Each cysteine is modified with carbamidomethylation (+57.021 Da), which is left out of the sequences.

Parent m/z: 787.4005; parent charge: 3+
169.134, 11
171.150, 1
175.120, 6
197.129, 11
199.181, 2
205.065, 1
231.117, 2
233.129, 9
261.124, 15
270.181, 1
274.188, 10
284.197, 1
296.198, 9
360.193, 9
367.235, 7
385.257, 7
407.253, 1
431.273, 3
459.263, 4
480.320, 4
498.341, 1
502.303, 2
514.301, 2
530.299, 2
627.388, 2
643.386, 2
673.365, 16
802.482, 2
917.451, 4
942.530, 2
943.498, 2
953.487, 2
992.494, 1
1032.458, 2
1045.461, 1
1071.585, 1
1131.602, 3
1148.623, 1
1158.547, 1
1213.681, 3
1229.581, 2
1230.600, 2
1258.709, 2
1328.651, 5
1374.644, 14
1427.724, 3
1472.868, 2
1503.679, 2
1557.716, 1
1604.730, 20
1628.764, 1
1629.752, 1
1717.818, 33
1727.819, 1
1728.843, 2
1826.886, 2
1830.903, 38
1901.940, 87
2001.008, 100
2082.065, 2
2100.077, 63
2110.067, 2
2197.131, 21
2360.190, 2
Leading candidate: YPVVALITEWRDEDGNVEVR (secure, 99%)
Modified residues: none
Precursor mass error: -0.5 ppm
Protein's organism: Enterobacter cloacae
Observed mass: 2359.180 Da
Peak assignments: int. PV-28 169.134, y1 175.120, int. PV 197.129, a2 233.129, b2 261.124, int. VVA 270.181, y2 274.188, int. VAL 284.197, int. PVV 296.198, b3 360.193, int. PVVA 367.235, b4 459.263, int. PVVAL 480.320, y4 502.303, b5 530.299, b6 643.386, y6 673.365, y17-17^2 992.494, y9 1032.458, y11 1374.644, y12 1503.679, y13 1604.730, y14 1717.818, b15-17 1727.819, y15 1830.903, y16 1901.940, y17 2001.008, y18-18 2082.065, y18 2100.077, y19 2197.131, parent 2360.190

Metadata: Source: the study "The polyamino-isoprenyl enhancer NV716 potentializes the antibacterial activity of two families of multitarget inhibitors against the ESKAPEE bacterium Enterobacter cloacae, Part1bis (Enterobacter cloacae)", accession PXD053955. Derived from Enterobacter cloacae. Sample details: strain: ATCC 23355; material: cell lysate; extract: streptavidin enrichment of click-labelled proteins. The proteins had been digested by trypsin. Instrument: Q Exactive Plus. Fragments with a clear isotope pattern were recalculated as singly charged ions.